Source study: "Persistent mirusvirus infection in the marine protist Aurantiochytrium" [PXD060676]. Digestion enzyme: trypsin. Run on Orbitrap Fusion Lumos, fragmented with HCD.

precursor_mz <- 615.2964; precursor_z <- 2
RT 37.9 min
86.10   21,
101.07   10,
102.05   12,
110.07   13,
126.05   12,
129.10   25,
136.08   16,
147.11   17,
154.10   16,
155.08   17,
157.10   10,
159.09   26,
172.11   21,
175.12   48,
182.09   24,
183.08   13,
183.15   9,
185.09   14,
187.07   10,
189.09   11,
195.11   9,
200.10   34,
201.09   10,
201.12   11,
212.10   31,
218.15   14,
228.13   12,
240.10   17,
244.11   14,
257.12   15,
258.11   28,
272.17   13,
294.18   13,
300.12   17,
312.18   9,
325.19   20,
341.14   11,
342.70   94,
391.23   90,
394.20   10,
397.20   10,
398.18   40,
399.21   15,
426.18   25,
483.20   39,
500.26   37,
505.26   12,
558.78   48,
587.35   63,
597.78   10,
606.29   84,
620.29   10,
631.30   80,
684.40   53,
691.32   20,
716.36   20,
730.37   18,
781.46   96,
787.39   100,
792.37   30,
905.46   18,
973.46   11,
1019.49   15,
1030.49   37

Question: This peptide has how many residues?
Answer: Residues: 11.

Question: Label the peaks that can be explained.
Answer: 175.12 (y1 +R); 312.18 (y2 +H); 399.21 (y3 +S); 500.26 (y4 +T); 631.30 (y5 +M); 730.37 (y6 +V); 787.39 (y7 +G); 394.20 (y7^2+); 973.46 (y8 +W); 1030.49 (y9 +G); 200.10 (b2 +QA); 257.12 (b3 +G); 182.09 (b2-H2O); 183.08 (b2-NH3); 240.10 (b3-NH3); 426.18 (b4-NH3); 483.20 (b5-NH3); 101.07 (a1); 172.11 (a2); 606.29 (precursor-H2O^2+); 129.10 (int. GV-CO); 157.10 (int. GV); 189.09 (int. TS); 244.11 (int. GW); 110.07 (imm. H); 159.09 (imm. W)

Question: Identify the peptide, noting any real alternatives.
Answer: QAGWGVMTSHR (confidence 99%)

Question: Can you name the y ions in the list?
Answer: y1, y2, y3, y4, y5, y6, y7, y8 and y9.

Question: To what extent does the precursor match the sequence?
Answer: Expected m/z 615.2958; deviation +0.9 ppm.

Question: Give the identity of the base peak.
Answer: m/z 787.39 is due to y7, that is, the last 7 residues (GVMTSHR), charge 1+.

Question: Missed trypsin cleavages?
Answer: No missed cleavages.